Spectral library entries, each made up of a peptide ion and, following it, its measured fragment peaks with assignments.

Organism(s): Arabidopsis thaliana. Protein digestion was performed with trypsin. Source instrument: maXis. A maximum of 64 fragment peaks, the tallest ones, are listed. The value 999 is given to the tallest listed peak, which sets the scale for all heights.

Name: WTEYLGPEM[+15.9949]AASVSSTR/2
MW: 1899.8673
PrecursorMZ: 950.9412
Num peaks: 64
360.122 86
397.206 95 int LGPE
405.176 247
416.177 111
422.237 125
450.232 166 y4+
478.270 94
504.244 128
507.244 128 int TEYL
514.255 95
531.220 100
546.262 117
549.301 106 y5+
563.212 117
580.235 100 b4+
591.280 92
617.325 168
636.326 154 y6+
648.301 93
665.329 112 a5+
675.313 230 b5-H2O+
686.355 146
693.319 357 b5+
694.355 127
694.832 106
742.857 126 y14++
743.347 94
750.341 98 b6+
778.415 147 y8+
783.377 101
847.411 90 b7+
848.419 113
858.397 112
906.435 101
908.446 105
913.450 93
919.480 114
926.913 94
930.490 105
934.441 108
936.457 128
938.949 98
940.936 239
940.971 111
942.423 136 parent-NH3++
942.955 85
943.930 159
945.960 92
948.397 206
948.460 634
948.503 742
952.590 222
952.982 999
953.610 99
996.490 87
1148.536 162
1151.529 317 y11+
1205.565 285
1208.558 931 y12+
1292.595 297
1321.633 196 y13+
1388.656 93
1405.675 329
1484.714 89 y14+
Conf.: very high

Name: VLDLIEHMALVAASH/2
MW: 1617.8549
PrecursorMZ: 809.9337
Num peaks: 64
288.206 242
295.139 194
312.153 189
314.149 226 y3+
328.185 473 b3+
345.224 363
347.199 300
355.161 194
360.189 265
385.184 524 y4+
392.198 240
409.212 224
413.276 239 a4+
420.192 362
435.223 290
441.272 227 b4+
455.238 212
460.259 495
463.221 233
477.233 212
484.251 220 y5+
486.279 230
495.236 217
495.768 185
498.776 237
525.222 192
526.264 205
561.299 904
567.324 912
587.312 189
605.326 252
652.292 203
655.303 353
656.351 257
668.370 206 y7+
733.328 215
737.429 532
743.383 325
756.399 238
761.413 375
786.472 372
793.410 281
812.377 190
812.434 235
813.467 245
820.452 309 b7+
829.370 320
868.363 218
876.442 511
878.449 225
885.363 503
910.488 297
936.482 362 y9+
980.473 621
989.523 999
998.447 207
1022.532 266 b9+
1049.576 285
1065.529 187 y10+
1069.484 352
1158.611 212
1234.688 470 b11+
1265.635 192
1305.727 314 b12+
Conf.: very high

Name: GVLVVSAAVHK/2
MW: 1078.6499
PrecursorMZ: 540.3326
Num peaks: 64
213.157 62
215.091 66
225.159 249
230.115 101 int SAA
233.140 83
234.121 131
237.133 128 int VH
254.110 106
256.165 134
258.144 107 int VSA
260.196 76
266.161 433 y2-H2O+
270.181 729 b3+
273.137 87
284.173 809 y2+
284.614 61
297.153 81
301.185 110
308.174 67
311.168 102
312.190 70
322.144 85
329.182 398 int VSAA
341.256 132 a4+
355.233 61
361.674 63
368.187 85
369.250 93 b4+
375.167 70
377.195 66
379.207 74 int AAVH
383.240 164 y3+
385.239 75
385.249 66
394.228 60
400.253 80
409.211 64
410.244 90
420.213 84
428.250 238
434.205 60
438.245 102
448.233 70
454.274 136 y4+
466.238 291
482.275 94
484.246 96
502.242 67
515.316 60
525.313 146 y5+
537.314 165
565.311 226
583.319 170
612.343 658 y6+
656.335 60
662.332 71
693.402 76 y7-H2O+
698.323 64
711.414 999 y7+
713.390 59
791.375 187
810.482 426 y8+
823.398 191
923.558 70 y9+
Conf.: very high

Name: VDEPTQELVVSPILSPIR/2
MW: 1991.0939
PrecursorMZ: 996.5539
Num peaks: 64
342.132 105 int DEP
377.175 130
385.255 123 y3+
447.166 123
472.286 209 y4+
490.260 311
515.287 111
530.333 103
551.285 197
569.292 147 int PTQEL
589.333 105
629.241 149
668.359 137 int PTQELV
670.309 141 b6+
684.288 118
687.842 93
730.283 145
746.374 138
760.408 108
765.379 122
774.258 95
777.388 94
795.509 380 y7+
815.411 94
815.983 181 y15-H2O++
824.983 478 y15++
829.354 100
835.375 93
864.437 97
882.537 761 y8+
912.430 153 b8+
913.440 231
917.500 198
922.451 145
939.932 96
975.974 137
977.509 106
978.312 135
981.531 198
981.613 585 y9+
986.428 154
986.471 97
987.554 179 parent-H2O++
993.500 271 b9-H2O+
994.510 999
994.589 255
999.468 175
1011.504 303 b9+
1047.551 95
1048.541 130
1080.678 346 y10+
1110.569 421 b10+
1159.633 250
1181.648 107
1193.766 295 y11+
1197.592 209 b11+
1205.039 95
1233.638 114
1360.753 109
1398.753 97
1404.874 181
1424.711 160
1484.747 148
1753.797 97
Conf.: very high